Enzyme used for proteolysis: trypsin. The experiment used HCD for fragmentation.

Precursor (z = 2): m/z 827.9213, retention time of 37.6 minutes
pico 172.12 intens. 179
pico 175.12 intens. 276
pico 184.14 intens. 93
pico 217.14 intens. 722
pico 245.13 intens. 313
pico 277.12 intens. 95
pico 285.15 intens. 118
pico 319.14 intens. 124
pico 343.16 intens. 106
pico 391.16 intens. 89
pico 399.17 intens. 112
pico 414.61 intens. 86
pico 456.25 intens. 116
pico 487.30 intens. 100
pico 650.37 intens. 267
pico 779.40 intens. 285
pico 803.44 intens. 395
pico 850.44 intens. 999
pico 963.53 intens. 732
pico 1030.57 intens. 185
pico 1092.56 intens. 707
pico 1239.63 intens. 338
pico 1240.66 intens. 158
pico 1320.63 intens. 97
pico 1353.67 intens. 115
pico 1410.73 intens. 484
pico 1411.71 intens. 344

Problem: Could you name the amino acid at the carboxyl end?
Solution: Arginine, R.

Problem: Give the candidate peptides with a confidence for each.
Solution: MLGNFEIAEYALQR, 99%

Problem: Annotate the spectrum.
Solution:
850.44 → y7
963.53 → y8
217.14 → a2
1092.56 → y9
1410.73 → y12
1239.63 → y10
245.13 → b2
779.40 → y6
175.12 → y1
650.37 → y5
319.14 → int. GNF
285.15 → int. LGN
1353.67 → y11
399.17 → b4-NH3
487.30 → y4
277.12 → int. FE
391.16 → int. NFE

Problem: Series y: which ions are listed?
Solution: y1, y4, y5, y6, y7, y8, y9, y10, y11 and y12.

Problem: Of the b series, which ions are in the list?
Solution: b2.

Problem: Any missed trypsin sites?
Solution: No.